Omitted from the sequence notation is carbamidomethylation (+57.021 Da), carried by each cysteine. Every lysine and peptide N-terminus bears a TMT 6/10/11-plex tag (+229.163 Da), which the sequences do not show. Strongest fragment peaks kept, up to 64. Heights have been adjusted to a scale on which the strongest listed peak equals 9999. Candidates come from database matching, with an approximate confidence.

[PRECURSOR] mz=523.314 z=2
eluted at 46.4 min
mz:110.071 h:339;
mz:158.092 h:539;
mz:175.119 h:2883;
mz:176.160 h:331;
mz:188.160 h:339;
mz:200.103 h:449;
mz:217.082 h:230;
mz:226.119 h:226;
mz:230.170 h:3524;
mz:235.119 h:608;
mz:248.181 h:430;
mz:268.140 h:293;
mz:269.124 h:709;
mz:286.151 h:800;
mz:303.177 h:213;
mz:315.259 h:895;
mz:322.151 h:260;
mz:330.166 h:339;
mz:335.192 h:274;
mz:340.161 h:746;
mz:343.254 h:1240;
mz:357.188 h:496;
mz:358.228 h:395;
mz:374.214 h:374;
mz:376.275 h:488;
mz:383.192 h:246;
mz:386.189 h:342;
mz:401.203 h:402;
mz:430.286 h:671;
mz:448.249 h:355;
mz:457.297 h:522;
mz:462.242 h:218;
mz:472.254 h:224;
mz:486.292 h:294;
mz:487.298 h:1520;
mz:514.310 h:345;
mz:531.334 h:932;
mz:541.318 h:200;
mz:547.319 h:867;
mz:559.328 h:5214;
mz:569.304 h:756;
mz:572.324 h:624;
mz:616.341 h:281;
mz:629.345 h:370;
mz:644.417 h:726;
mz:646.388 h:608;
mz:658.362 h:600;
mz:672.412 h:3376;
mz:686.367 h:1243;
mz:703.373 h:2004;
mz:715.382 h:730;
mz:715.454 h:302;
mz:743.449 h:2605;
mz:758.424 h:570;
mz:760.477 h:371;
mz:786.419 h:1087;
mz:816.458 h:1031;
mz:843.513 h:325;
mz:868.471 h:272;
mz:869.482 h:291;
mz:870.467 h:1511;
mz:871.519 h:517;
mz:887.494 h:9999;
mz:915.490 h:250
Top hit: LSEIAQR (prob. 99%)
Formula: C42[13C]4H81N12[15N]O14; Theoretical neutral mass: 1044.6130 Da; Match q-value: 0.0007; Source protein: Fructose-bisphosphate aldolase B (Aldob, Q91Y97); Location: 16-22; Observed mass: 1044.613 Da; Specificity: one end was not made by the enzyme; Stretches of unproven order: none
Peak assignments: 158.092 (y1-NH3); 175.119 (y1); 200.103 (internal AQ); 217.082 (internal SE); 230.170 (tag ion); 286.151 (y2-NH3); 303.177 (y2); 315.259 (a1); 330.166 (internal SEI); 343.254 (b1); 357.188 (y3-NH3); 374.214 (y3); 401.203 (internal SEIA); 430.286 (b2); 487.298 (y4); 514.310 (precursor-H2O++); 531.334 (a3); 541.318 (b3-H2O); 559.328 (b3); 616.341 (y5); 644.417 (a4); 672.412 (b4); 703.373 (y6); 715.454 (a5); 743.449 (b5)

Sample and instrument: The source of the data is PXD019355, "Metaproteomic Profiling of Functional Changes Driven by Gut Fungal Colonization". Origin (species): Mus musculus. Experimental condition: material: jejunal tissue. Proteolysis: trypsin. Acquisition details: instrument Orbitrap Fusion Lumos, fragmentation HCD.